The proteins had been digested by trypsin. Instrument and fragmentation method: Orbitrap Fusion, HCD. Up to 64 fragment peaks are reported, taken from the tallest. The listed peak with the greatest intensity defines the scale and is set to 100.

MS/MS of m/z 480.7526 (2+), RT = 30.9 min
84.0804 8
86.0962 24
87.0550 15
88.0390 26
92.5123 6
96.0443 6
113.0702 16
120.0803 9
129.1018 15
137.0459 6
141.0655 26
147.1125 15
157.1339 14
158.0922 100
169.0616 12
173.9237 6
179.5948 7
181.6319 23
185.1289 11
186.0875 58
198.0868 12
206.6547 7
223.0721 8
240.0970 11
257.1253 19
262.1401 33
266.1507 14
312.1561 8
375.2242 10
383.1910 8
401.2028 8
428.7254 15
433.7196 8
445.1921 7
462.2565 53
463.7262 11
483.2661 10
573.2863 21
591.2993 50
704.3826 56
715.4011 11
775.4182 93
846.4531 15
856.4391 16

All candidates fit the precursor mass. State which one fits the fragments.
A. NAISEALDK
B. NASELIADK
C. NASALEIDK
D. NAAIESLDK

Answer: D

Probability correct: 99%
Fragment annotation: y1 at 147.1125; y2 at 262.1401; y3 at 375.2242; y4 at 462.2565; y5 at 591.2993; y6 at 704.3826; y7 at 775.4182; y8 at 846.4531; b2 at 186.0875; b3 at 257.1253; y1-H2O at 129.1018; y5-H2O at 573.2863; b2-NH3 at 169.0616; b3-NH3 at 240.0970; a1 at 87.0550; a2 at 158.0922; int AI-CO at 157.1339; int AI at 185.1289; int AIES at 401.2028; int ESLD at 445.1921; K-NH3 immonium at 84.0804; L/I immonium at 86.0962; D immonium at 88.0390